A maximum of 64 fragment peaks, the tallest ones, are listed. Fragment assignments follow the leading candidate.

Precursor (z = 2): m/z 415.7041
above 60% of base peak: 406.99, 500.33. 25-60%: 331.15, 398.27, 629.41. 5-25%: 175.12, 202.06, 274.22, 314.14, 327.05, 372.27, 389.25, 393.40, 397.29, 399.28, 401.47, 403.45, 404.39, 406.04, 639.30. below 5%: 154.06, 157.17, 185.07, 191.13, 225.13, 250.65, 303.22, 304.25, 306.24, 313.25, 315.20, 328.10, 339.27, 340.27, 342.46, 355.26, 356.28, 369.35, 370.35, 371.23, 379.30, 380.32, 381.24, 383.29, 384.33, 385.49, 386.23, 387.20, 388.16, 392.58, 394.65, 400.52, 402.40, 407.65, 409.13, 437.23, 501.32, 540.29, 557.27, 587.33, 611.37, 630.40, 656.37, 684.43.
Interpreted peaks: {"175.12": "y1 +R", "274.22": "y2 +V", "403.45": "y3 +E", "500.33": "y4 +P", "629.41": "y5 +E", "202.06": "b2 +SN", "331.15": "b3 +E", "557.27": "b5 +PE", "656.37": "b6 +V", "611.37": "y5-H2O", "185.07": "b2-NH3", "314.14": "b3-NH3", "639.30": "b6-NH3", "303.22": "a3", "406.99": "precursor-H2O++", "501.32": "y4 M+1", "630.40": "y5 M+1"}
Candidate: SNEPEVR
P(correct): 99%
Modified residues: none
Formula: C33H55N11O14
Precursor mass error: +0.8 ppm
Matched intensity: 60%
Protein: Phosphoribosyltransferase (FQA18_15060, A0A558G7V5)
Residues: 77-83
Protein's organism: Haloferax volcanii
Measured neutral mass: 829.394 Da
Order not fixed by the main ion series: S1-N2

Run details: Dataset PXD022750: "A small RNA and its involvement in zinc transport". The sample was prepared from Haloferax volcanii. Sample details: strain: H66; genotype: wild type; material: cells; extract: cytosolic fraction; medium: Hv-Ca medium with uracil; time: exponential phase (OD650 0.6-0.74). Digestion: trypsin. Mass spectrometer LTQ Orbitrap Velos, fragmentation CID. Fragment masses are of low resolution, good to about 0.5 m/z.